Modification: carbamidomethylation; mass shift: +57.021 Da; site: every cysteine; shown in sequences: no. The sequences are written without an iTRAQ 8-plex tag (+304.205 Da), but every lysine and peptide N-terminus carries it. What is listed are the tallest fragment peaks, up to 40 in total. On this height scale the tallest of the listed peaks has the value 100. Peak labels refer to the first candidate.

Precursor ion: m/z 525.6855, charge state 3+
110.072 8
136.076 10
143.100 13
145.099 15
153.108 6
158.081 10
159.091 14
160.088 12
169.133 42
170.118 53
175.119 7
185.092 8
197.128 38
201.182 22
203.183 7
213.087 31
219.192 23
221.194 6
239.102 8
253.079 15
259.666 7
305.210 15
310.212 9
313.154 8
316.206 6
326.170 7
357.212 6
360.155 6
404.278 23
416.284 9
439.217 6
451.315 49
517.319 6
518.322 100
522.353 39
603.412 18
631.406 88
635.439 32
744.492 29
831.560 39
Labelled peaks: [(451.315, "y1"), (522.353, "y2"), (635.439, "y3"), (831.560, "y5"), (416.284, "y5++"), (404.278, "b1"), (518.322, "b2"), (631.406, "b3"), (744.492, "b4"), (603.412, "a3"), (169.133, "int. PV-CO"), (197.128, "int. PV"), (310.212, "int. IPV"), (305.210, "cleaved tag")]
Best hit: VNIIPVIAK, probability 99%
Modified residues: only the fixed ones
Calculated mass: 1574.0381 Da
From protein: Septin (C7M84_019190, A0A3R7PEA4)
Residues: 144-152
Protein's organism: Penaeus vannamei
Order not fixed by the main ion series: P5-V6

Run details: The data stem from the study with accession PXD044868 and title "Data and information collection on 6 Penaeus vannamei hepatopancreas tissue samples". The biological source of the sample is Penaeus vannamei. Hepatopancreas protein extraction, iTRAQ labelling of pooled subgroups (3 per group), LC-MS/MS on a Q Exactive HF. Sample details: material: hepatopancreas; treatment: white spot syndrome virus infection; time: 12 h post infection. The proteins were cleaved with trypsin. Mass spectrometer used: Q Exactive HF.